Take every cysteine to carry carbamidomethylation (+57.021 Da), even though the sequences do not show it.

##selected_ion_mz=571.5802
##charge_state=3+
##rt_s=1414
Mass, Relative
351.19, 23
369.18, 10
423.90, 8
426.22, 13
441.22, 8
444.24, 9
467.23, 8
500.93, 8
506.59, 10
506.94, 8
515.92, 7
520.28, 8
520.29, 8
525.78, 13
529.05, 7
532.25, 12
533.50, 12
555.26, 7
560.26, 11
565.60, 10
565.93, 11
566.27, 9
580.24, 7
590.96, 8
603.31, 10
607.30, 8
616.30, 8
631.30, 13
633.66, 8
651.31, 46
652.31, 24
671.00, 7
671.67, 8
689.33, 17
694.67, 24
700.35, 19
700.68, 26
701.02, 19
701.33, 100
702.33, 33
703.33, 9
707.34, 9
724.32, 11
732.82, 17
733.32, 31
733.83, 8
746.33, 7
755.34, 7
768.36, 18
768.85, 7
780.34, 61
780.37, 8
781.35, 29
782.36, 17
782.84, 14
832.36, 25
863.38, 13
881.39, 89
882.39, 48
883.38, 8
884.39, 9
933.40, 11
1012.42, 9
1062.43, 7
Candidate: DAKEQEMTEMRDVM (0.99)
Modified residues: none | Monoisotopic mass: 1711.7215 Da | Precursor mass error: -1.6 ppm | Cleavages seen: 7 of 13 | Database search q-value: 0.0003 | Organism: Homo sapiens | Observed mass: 1711.719 Da | Cleavage: one end was not made by the enzyme | Order not shown by the fragments: D1-E4, Q5-E6, R11-D12, V13-M14
Fragment matches:
701.33 b6
881.39 y7
780.34 y6
882.39 y7 iso1
651.31 y5
702.33 b6 iso1
832.36 b7
652.31 y5 iso1
351.19 b6++
732.82 b12++
426.22 b4-H2O
933.40 b8
565.93 prec-H2O+++
1012.42 y8
444.24 b4
520.28 y4
467.23 b8++
506.94 y8++
441.22 y7++
555.26 b5-NH3
1062.43 b9

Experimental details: Species sampled: Homo sapiens. Retina homogenised, reduced/alkylated, in-solution digestion with trypsin, chymotrypsin or LysC+AspN; Evosep One C18 (30 samples/day), timsTOF Pro 2, positive mode dda-PASEF. The sample: material: neural retina; clinical group: healthy (no visual impairment). Protein cleavage by chymotrypsin. Run on timsTOF Pro 2. The fragment scans are low resolution (about ±0.5 m/z).